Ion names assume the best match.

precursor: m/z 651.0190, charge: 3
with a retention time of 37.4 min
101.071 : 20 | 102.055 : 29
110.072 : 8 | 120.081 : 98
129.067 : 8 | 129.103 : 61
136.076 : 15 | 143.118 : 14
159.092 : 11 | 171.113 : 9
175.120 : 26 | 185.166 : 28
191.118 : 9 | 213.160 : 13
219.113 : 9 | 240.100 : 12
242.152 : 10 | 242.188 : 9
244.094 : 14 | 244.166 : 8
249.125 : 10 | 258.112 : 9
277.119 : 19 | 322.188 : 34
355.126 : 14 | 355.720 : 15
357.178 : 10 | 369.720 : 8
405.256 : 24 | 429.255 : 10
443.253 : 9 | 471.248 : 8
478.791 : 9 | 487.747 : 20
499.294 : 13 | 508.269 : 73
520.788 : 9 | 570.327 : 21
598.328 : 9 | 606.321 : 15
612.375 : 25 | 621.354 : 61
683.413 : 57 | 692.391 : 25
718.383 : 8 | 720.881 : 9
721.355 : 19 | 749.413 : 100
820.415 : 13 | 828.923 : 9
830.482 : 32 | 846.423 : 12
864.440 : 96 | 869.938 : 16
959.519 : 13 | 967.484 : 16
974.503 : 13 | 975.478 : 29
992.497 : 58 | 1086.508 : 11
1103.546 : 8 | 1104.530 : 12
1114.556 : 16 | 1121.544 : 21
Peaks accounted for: 175.120 = y(1) | 322.188 = y(2) | 508.269 = y(3) | 621.354 = y(4) | 692.391 = y(5) | 749.413 = y(6) | 864.440 = y(7) | 992.497 = y(8) | 1121.544 = y(9) | 242.188 = b(2) | 499.294 = b(5) | 612.375 = b(6) | 683.413 = b(7) | 830.482 = b(8) | 959.519 = b(9) | 846.423 = y(7)-H2O | 975.478 = y(8)-NH3 | 487.747 = y(8)-H2O(2+) | 129.067 = internal AG | 143.118 = internal GL-CO | 171.113 = internal GL | 191.118 = internal AF-CO | 219.113 = internal AF | 240.100 = internal EQ-H2O | 242.152 = internal AGL | 244.094 = internal QD | 249.125 = internal FE-CO | 258.112 = internal EQ | 277.119 = internal FE | 357.178 = internal DGAL | 101.071 = Q immonium | 102.055 = E immonium | 120.081 = F immonium | 159.092 = W immonium
Best match: LKEAGLAFEQDGALWFR
Certainty: very likely
Could also be: none
Modified residues: none
Chemical formula: C91H135N23O25
Precursor mass error: +18.0 ppm
Share of listed intensity explained: 70%
Bond coverage: 13 of 16
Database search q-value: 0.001
Neutral mass: 1950.035 Da

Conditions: Species listed for the study: Nitratidesulfovibrio vulgaris str. Hildenborough and Methanococcus maripaludis S2. Recorded for this sample: material: whole cells; medium: CCMA medium, anaerobic, 37 °C; time: stationary phase. Protein digestion was performed with trypsin. Fragmentation was carried out by HCD, with Orbitrap Exploris 480 as the instrument.